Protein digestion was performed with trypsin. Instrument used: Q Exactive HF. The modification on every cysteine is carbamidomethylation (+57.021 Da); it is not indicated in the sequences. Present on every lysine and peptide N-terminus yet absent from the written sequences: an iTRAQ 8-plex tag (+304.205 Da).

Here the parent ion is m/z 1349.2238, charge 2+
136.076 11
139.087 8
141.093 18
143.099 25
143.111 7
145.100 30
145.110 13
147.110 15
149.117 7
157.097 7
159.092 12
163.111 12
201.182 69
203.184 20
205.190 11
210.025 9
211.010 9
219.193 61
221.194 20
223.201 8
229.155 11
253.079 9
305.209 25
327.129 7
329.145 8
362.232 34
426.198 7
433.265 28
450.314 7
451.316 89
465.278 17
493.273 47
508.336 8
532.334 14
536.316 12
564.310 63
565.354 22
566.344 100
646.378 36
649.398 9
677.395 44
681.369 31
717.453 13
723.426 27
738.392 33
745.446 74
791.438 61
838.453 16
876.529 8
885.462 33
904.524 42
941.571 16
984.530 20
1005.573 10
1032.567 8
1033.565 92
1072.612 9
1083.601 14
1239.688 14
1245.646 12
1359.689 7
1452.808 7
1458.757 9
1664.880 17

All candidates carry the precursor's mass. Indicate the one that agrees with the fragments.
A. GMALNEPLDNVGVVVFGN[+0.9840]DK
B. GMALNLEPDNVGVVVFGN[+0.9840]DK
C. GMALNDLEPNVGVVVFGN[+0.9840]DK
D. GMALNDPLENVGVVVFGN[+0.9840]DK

Answer: B

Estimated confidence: 0.99
Peak annotations:
m/z 566.344: y2
m/z 1033.565: b7
m/z 451.316: y1
m/z 564.310: b3
m/z 791.438: b5
m/z 493.273: b2
m/z 677.395: b4
m/z 904.524: b6
m/z 362.232: b1
m/z 885.462: y5
m/z 738.392: y4
m/z 681.369: y3
m/z 984.530: y6
m/z 1664.880: y13
m/z 465.278: a2
m/z 1239.688: y9
m/z 1083.601: y7
m/z 536.316: a3
m/z 1245.646: b9
m/z 1005.573: a7
m/z 1458.757: b11
m/z 649.398: a4
m/z 876.529: a6
m/z 329.145: DNV internal
m/z 1359.689: b10
m/z 157.097: VG internal
m/z 327.129: PDN internal
m/z 1452.808: y11
m/z 426.198: PDNV internal